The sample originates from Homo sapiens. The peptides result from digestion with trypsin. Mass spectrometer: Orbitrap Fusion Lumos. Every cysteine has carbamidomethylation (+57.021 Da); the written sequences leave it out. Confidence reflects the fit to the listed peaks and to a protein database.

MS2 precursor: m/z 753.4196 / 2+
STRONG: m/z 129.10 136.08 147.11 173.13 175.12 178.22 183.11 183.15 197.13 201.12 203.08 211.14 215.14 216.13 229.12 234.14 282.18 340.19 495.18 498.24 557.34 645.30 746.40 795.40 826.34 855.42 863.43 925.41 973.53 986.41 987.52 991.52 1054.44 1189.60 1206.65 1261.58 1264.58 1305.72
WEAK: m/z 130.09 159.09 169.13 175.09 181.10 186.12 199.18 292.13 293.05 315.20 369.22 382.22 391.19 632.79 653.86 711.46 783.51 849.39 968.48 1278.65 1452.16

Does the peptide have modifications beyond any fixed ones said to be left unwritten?
Negative.

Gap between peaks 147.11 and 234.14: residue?
For a gap of 87.03, the match is serine (S), with residue mass 87.03.

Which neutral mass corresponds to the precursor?
Evaluating 2 × (m/z − 1.00728) gives 1504.825 Da.

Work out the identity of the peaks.
147.11 y1
234.14 y2
795.40 y6
991.52 y8
1206.65 y10
1305.72 y11
201.12 b2
129.10 y1-H2O
130.09 y1-NH3
216.13 y2-H2O
183.11 b2-H2O
282.18 b3-H2O
173.13 a2
315.20 internal VSK
498.24 internal PVWD
645.30 internal PVWDF
159.09 W immonium

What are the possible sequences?
* VTVSKPVWDFLSK 99%
Likely co-fragmented peptide: ELPIEVTMVCCR, 2+, precursor 753.86. Ions: y1 175.12, b3 340.19, y3 495.18, y6 826.34, y7 925.41, y8 1054.44, y10 1264.58